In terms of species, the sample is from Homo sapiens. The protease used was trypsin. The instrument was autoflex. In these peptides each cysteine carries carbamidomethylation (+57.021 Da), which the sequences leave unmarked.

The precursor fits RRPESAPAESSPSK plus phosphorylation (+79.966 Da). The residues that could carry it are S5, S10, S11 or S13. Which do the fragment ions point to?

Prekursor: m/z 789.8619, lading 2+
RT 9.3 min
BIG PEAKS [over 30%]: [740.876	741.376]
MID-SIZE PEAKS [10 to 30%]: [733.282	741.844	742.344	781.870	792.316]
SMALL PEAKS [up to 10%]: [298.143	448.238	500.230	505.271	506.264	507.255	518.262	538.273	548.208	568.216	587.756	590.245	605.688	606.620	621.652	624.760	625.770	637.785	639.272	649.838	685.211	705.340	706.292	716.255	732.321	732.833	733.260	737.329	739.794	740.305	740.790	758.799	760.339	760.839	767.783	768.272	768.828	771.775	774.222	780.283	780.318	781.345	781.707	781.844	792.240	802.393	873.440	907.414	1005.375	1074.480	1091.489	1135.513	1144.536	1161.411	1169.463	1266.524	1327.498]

Looking at y5 at 505.271, y8 at 802.393 and y9 at 873.440, the match is with S5, not with S10. Supporting ion data: y5 at 505.271, y8 at 802.393 and y9 at 873.440. Fit: S5, not S11. Agreement with y5 at 505.271, y8 at 802.393 and y9 at 873.440 is found for S5 but not for S13. It sits on S5: RRPES[Phospho]APAESSPSK.

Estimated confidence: 99%
What each peak is: 741.376 [p-H3PO4²⁺ 13C], 740.876 [p-H3PO4²⁺], 1266.524 [y12], 781.844 [p-NH3²⁺ 13C], 624.760 [b11²⁺], 802.393 [y8], 873.440 [y9], 505.271 [y5], 705.340 [y7], 781.345 [p-NH3²⁺], 1074.480 [b9], 1169.463 [y11], 706.292 [b5]